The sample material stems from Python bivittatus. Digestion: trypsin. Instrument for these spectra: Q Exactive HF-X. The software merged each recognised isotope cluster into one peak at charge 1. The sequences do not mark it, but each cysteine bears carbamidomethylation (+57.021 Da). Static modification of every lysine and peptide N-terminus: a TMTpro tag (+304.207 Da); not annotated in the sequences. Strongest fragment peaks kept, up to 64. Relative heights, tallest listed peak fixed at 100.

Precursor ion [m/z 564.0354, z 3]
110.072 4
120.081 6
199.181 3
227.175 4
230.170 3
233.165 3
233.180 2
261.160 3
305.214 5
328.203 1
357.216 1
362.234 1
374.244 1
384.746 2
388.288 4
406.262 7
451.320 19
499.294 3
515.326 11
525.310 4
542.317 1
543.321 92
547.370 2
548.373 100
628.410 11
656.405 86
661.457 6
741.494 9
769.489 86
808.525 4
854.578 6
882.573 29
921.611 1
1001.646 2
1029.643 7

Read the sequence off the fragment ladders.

The precursor sits at m/z 564.0354 with charge 3+, so the neutral mass is 1689.084 Da.

Take water plus a proton (19.018) as the start and read the y series from the C-terminus:
y1 451.320: +432.302 = K(+304.21)
y2 548.373: +97.053 = P
y3 661.457: +113.084 = L/I
y4 808.525: +147.068 = F
y5 921.611: +113.086 = L/I
Step from the last y ion to MH+: 768.48 = a stretch that the mass alone does not identify

For the b series, read from the N-terminus and start from a proton (1.007):
b1 406.262: +405.255 = T with the terminal +304.21
b2 543.321: +137.059 = H
b3 656.405: +113.084 = L/I
b4 769.489: +113.084 = L/I
b5 882.573: +113.084 = L/I
b6 1029.643: +147.070 = F
From: last b ion; to: whole peptide (MH+ - H2O); difference: 642.44 = a stretch that the mass alone does not identify

Match: THILLFLPK, calculated mass 1689.084 Da. Telling L from I takes more than these masses.

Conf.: 99%
Ions assigned: y1 at 451.320, y2 at 548.373, y3 at 661.457, y4 at 808.525, y5 at 921.611, b1 at 406.262, b2 at 543.321, b3 at 656.405, b4 at 769.489, b5 at 882.573, b6 at 1029.643, b6²⁺ at 515.326, b2-H2O at 525.310, a3 at 628.410, a4 at 741.494, a5 at 854.578, a6 at 1001.646, IL-CO internal at 199.181, IL internal at 227.175, LF-CO internal at 233.165, LF internal at 261.160, LLF internal at 374.244, immonium H at 110.072, immonium F at 120.081, cleaved tag at 305.214